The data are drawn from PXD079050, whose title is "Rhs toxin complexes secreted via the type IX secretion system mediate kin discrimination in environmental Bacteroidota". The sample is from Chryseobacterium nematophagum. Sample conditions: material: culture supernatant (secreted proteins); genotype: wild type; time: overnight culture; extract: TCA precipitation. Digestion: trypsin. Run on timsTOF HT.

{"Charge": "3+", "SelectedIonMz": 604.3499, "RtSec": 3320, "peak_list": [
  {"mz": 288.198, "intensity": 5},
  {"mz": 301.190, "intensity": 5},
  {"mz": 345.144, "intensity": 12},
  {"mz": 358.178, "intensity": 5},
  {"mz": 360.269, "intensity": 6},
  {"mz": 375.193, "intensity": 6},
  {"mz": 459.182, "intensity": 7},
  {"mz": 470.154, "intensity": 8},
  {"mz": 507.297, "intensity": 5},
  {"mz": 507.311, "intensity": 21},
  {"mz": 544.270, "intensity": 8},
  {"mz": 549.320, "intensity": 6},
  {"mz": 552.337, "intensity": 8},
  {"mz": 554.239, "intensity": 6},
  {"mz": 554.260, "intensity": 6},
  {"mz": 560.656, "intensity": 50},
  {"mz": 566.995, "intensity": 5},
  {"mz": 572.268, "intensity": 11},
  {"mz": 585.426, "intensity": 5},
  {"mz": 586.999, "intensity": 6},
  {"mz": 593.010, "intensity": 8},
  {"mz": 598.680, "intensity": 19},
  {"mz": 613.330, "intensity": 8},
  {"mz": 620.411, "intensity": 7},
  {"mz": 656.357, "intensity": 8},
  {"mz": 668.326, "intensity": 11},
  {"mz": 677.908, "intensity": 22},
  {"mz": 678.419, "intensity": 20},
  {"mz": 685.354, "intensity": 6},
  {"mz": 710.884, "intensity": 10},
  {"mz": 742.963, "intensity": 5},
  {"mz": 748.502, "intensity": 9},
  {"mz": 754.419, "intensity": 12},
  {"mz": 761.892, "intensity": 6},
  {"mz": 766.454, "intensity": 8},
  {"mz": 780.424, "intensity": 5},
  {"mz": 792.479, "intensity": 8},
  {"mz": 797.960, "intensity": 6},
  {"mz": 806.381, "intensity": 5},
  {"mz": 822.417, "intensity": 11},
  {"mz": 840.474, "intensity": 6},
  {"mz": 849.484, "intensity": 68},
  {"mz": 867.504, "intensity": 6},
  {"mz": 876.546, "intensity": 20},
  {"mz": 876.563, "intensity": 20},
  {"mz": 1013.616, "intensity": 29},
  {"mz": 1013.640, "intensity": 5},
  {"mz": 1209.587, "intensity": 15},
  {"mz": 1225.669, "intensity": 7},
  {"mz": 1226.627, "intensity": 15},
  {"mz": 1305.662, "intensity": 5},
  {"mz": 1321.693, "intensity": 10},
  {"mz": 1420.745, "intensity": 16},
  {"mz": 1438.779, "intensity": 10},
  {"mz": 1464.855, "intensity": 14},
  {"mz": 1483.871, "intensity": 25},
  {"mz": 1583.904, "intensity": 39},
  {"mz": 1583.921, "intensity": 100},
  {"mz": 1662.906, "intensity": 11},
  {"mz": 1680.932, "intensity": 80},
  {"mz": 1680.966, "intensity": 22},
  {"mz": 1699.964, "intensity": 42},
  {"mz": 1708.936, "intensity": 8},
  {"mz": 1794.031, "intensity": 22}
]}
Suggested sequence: INTQDLIHGAYLIVIK
Certainty: 99%
Alternatives: none
Modifications: none
Formula: C84H139N21O23
Intensity explained: 50%
Bond coverage: 9 of 15
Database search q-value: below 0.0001
Organism: Chryseobacterium nematophagum
Residues the ladder does not order: T3-Q4, G9-A10, L12-K16
What each peak is:
748.502: y6+
876.563: y8+
1013.616: y9+
507.311: y9++
677.908: y12++
1583.921: y14+
849.484: y15++
572.268: b5+
685.354: b6+
1226.627: b11+
1464.855: y13-H2O+
1680.932: y15-NH3+
840.474: y15-H2O++
554.260: b5-H2O+
668.326: b6-NH3+
780.424: b7-H2O+
1209.587: b11-NH3+
1321.693: b12-H2O+
301.190: a3+
544.270: a5+
598.680: precursor-NH3+++
459.182: NTQD internal